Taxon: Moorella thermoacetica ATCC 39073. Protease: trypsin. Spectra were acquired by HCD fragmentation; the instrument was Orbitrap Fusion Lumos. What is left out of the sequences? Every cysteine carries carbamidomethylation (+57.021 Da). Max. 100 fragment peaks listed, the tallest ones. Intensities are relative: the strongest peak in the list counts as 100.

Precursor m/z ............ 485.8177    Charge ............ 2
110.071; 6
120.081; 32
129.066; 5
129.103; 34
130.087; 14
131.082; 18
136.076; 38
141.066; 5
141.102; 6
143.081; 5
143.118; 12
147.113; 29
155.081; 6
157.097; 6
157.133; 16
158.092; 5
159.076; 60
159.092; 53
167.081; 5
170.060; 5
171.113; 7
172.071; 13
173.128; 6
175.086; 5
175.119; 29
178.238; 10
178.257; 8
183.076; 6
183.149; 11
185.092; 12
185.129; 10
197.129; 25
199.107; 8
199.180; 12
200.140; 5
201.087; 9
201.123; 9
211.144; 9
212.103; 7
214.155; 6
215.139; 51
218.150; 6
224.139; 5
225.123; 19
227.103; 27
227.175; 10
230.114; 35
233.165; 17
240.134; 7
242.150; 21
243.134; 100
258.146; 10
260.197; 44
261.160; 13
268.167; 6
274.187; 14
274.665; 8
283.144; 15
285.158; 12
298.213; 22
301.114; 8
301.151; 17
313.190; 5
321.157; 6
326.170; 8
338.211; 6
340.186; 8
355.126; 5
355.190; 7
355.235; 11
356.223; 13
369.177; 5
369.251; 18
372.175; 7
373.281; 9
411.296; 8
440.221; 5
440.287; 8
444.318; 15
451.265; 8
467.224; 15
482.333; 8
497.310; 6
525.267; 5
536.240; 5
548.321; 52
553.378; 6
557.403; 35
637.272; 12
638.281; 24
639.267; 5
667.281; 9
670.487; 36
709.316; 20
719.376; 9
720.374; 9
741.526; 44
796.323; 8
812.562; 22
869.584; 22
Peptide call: TGAAIIAIIK
Confidence: high
Competing matches: none close
Calculated monoisotopic mass: 969.6223 Da
Explained intensity: 33%
Bonds covered: 9 of 9
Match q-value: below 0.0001
Observed mass: 969.621 Da
Peak identities: 147.113 y1, 260.197 y2, 373.281 y3, 444.318 y4, 557.403 y5, 670.487 y6, 741.526 y7, 812.562 y8, 869.584 y9, 159.076 b2, 230.114 b3, 301.151 b4, 129.103 y1-18, 130.087 y1-17, 141.066 b2-18, 212.103 b3-18, 283.144 b4-18, 131.082 a2, 298.213 internal AII, 313.190 internal GAAI, 369.251 internal AAII, 411.296 internal IIAI